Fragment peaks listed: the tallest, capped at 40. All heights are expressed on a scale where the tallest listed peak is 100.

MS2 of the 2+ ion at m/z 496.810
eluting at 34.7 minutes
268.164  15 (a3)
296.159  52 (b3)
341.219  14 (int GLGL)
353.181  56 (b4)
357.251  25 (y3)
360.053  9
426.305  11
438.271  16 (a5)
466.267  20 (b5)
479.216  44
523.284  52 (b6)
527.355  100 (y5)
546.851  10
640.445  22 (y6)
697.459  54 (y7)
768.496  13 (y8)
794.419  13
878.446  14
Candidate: (-17.03)-QLAGLGLLPK, confident, 99%
PTMs: cyclisation to pyroglutamate on the N-terminus
Molecular formula: C47H81N11O12
Monoisotopic mass: 991.6066 Da
Intensity explained: 81%
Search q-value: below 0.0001
Order not shown by the fragments: Q1-L2, L8-K10

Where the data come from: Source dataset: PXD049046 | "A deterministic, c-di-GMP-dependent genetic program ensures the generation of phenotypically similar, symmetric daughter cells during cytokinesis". Sample from Myxococcus xanthus. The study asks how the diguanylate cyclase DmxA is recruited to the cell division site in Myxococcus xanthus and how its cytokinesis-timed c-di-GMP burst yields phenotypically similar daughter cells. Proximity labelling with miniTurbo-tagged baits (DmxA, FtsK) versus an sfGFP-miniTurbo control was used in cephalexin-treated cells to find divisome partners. Recorded for this sample: material: cells; treatment: biotin 100 µM and cephalexin 35 µg/ml; time: 4 h; medium: 1% CTT liquid medium; extract: streptavidin enrichment of biotinylated proteins, on-bead tryptic digest. The digestion used trypsin. Spectra from Orbitrap Exploris 480, fragmentation method HCD.